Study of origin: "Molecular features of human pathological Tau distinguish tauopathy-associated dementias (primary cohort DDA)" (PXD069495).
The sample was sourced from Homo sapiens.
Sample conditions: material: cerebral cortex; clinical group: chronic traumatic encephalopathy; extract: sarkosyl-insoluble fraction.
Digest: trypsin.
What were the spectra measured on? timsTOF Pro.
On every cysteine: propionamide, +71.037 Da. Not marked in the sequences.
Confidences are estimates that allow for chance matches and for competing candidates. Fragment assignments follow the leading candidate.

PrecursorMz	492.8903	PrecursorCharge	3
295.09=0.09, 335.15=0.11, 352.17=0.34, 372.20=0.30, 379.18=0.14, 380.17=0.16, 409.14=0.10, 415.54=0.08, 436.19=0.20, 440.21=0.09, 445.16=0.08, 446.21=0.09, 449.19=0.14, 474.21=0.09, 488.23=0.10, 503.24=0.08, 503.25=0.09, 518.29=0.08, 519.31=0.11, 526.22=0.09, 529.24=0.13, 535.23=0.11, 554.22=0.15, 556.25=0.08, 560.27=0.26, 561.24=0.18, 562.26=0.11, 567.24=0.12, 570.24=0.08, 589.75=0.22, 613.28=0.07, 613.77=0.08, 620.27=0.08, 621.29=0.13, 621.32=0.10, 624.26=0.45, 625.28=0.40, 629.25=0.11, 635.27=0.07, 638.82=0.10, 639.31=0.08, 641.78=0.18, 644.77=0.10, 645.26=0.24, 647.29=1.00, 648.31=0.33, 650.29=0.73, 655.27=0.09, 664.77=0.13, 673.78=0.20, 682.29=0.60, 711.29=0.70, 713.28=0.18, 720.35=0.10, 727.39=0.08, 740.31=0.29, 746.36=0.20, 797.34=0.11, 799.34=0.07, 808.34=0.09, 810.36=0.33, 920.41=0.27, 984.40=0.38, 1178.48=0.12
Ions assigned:
379.18: y_3
436.19: y_4
567.24: y_5
624.26: y_6
711.29: y_7
810.36: y_8
984.40: y_9
561.24: y_10^2
1178.48: y_11
589.75: y_11^2
682.29: y_13^2
372.20: y_4-64
503.24: y_5-64
647.29: y_7-64
746.36: y_8-64
920.41: y_9-64
529.24: y_10-64^2
644.77: y_12-18^2
645.26: y_12-17^2
650.29: y_13-64^2
First choice: IGQGHCVSGMGM[+15.9949]GR - near certain
Cleavages seen: 10 of 13
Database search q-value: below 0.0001
Neutral mass: 1475.649 Da